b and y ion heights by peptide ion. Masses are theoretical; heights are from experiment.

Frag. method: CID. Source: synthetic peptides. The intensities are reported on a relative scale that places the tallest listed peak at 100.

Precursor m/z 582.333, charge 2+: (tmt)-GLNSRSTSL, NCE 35
219.134 -- 22 = y2, 282.161 -- 2 = y5++, 287.192 -- 29 = b1,
320.182 -- 4 = y3, 325.677 -- 4 = y6++, 379.230 -- 96 = b5++,
382.698 -- 2 = y7++, 400.276 -- 42 = b2, 407.214 -- 9 = y4,
422.746 -- 40 = b6++, 439.241 -- 4 = y8++, 473.269 -- 43 = b7++,
514.319 -- 48 = b3, 516.785 -- 100 = b8++, 563.315 -- 9 = y5,
601.351 -- 34 = b4, 650.347 -- 21 = y6, 757.452 -- 7 = b5,
764.390 -- 35 = y7, 844.484 -- 1 = b6, 877.474 -- 20 = y8,
945.531 -- 3 = b7, 1032.564 -- 2 = b8

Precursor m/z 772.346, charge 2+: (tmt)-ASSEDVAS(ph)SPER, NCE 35
301.207 -- 4 = b1, 304.162 -- 3 = y2, 363.645 -- 1 = y6++,
388.239 -- 3 = b2, 401.214 -- 21 = y3, 470.692 -- 6 = y8++,
475.271 -- 4 = b3, 488.246 -- 71 = y4, 535.214 -- 2 = y9++,
604.314 -- 17 = b4, 622.246 -- 5 = y11++, 655.245 -- 14 = y5,
719.341 -- 100 = b5, 726.282 -- 16 = y6, 818.409 -- 13 = b6,
825.350 -- 17 = y7, 889.446 -- 14 = b7, 940.377 -- 6 = y8,
1056.445 -- 1 = b8, 1156.452 -- 2 = y10, 1240.530 -- 1 = b10,
1243.484 -- 2 = y11, 1369.572 -- 6 = b11

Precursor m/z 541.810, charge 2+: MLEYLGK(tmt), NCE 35
245.132 -- 6 = b2, 374.174 -- 9 = b3, 376.276 -- 53 = y1,
419.747 -- 4 = y5++, 433.297 -- 100 = y2, 476.289 -- 5 = y6++,
546.381 -- 7 = y3, 650.322 -- 55 = b5, 707.343 -- 15 = b6,
709.445 -- 18 = y4, 838.487 -- 7 = y5

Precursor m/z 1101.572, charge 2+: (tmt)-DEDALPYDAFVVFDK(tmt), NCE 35
345.197 -- 6 = b1, 376.276 -- 24 = y1, 474.240 -- 8 = b2,
491.303 -- 7 = y2, 589.267 -- 72 = b3, 638.371 -- 17 = y3,
660.304 -- 52 = b4, 737.440 -- 17 = y4, 773.388 -- 78 = b5,
836.508 -- 9 = y5, 870.441 -- 2 = b6, 983.576 -- 9 = y6,
1033.504 -- 5 = b7, 1054.613 -- 53 = y7, 1148.531 -- 46 = b8,
1169.640 -- 8 = y8, 1219.568 -- 7 = b9, 1332.704 -- 4 = y9,
1366.636 -- 8 = b10, 1429.756 -- 100 = y10, 1465.705 -- 11 = b11,
1542.841 -- 8 = y11, 1564.773 -- 10 = b12, 1613.878 -- 24 = y12,
1711.842 -- 3 = b13, 1728.905 -- 3 = y13, 1826.869 -- 14 = b14,
1857.947 -- 2 = y14

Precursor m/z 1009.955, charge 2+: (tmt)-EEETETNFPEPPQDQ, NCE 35
487.215 -- 4 = y4, 488.255 -- 1 = b2, 584.267 -- 100 = y5,
617.298 -- 2 = b3, 718.346 -- 2 = b4, 810.363 -- 69 = y7,
847.388 -- 11 = b5, 948.436 -- 7 = b6, 957.431 -- 28 = y8,
1062.479 -- 27 = b7, 1071.474 -- 5 = y9, 1172.522 -- 8 = y10,
1209.547 -- 82 = b8, 1306.600 -- 1 = b9, 1402.612 -- 1 = y12,
1435.643 -- 87 = b10, 1532.695 -- 1 = b11